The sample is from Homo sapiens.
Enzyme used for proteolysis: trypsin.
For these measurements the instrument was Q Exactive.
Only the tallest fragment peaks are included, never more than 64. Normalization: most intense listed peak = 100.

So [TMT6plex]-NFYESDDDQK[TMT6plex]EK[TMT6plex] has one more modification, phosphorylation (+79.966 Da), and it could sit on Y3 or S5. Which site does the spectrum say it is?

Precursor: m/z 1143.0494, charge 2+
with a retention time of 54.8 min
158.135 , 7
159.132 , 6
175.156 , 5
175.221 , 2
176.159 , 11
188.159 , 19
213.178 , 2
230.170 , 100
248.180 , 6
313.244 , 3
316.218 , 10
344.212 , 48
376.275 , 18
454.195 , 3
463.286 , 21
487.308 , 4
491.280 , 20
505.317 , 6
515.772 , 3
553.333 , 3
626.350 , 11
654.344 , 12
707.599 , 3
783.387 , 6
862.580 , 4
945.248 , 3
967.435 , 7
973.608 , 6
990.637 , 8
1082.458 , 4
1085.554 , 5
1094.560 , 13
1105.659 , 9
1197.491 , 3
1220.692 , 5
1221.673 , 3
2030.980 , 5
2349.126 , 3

Modification at S5 explains b3 at 654.344 and b4 at 783.387; modification at Y3 does not. S5 bears the modification, and the peptide is [TMT6plex]-NFYES[Phospho]DDDQK[TMT6plex]EK[TMT6plex].

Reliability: confident
Ions assigned:
y1: 376.275
y2: 505.317
y3: 862.580
y4: 990.637
y5: 1105.659
y6: 1220.692
b1: 344.212
b2: 491.280
b3: 654.344
b4: 783.387
y2-H2O: 487.308
y4-NH3: 973.608
b6-H3PO4: 967.435
b7-H3PO4: 1082.458
b8-H3PO4: 1197.491
a1: 316.218
a2: 463.286
a3: 626.350
cleaved tag: 230.170